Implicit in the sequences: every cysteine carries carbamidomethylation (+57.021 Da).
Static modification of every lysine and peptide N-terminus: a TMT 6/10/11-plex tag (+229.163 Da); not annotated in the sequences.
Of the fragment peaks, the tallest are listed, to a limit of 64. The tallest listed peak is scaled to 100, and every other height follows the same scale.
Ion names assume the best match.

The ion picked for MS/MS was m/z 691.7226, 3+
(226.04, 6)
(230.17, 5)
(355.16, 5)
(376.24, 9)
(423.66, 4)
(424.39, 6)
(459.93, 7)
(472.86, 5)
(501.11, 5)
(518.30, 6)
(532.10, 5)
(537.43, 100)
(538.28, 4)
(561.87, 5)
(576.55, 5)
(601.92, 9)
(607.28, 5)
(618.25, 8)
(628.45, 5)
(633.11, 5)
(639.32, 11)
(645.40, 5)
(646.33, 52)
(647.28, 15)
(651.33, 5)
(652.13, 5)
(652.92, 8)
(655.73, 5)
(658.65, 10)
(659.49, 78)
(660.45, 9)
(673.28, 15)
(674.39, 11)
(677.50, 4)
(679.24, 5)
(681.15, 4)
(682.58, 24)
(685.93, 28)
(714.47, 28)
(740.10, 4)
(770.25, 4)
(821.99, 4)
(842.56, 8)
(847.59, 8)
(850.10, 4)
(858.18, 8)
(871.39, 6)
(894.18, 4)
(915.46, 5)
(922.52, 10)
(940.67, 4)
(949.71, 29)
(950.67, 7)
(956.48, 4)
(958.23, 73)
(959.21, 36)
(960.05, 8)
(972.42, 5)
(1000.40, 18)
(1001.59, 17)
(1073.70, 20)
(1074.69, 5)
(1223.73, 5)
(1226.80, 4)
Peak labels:
  376.24 y1 +K
  847.59 y3 +NK
  424.39 y3(2+)
  1073.70 y5 +PE
  537.43 y5(2+)
  601.92 y6(2+) +E
  714.47 y8(2+) +PQ
  821.99 y10(2+) +SQ
  894.18 y12(2+) +SG
  518.30 b4
  646.33 b5 +Q
  871.39 b7 +PQ
  1000.40 b8 +E
  618.25 a5
  685.93 prec-H2O(3+)
  647.28 b5 isotope
  1074.69 y5 isotope
Peptide candidates: {"GSGSQPQEPENKK": "99%"}
PTMs: only the fixed ones | Elemental formula: C80[13C]12H152N21[15N]3O29 | Calculated mass: 2072.1471 Da | Explained intensity: 39% | Backbone bonds with an ion: 8 of 12 | Order not fixed by the main ion series: S2-G3, P6-Q7, P9-E10, N11-K12

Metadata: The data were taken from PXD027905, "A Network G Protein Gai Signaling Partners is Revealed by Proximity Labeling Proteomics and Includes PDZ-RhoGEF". Origin (species): Homo sapiens. The proteins had been digested by trypsin. Instrument and fragmentation method: Orbitrap Fusion, CID. Expect fragment mass errors of up to 0.5 m/z.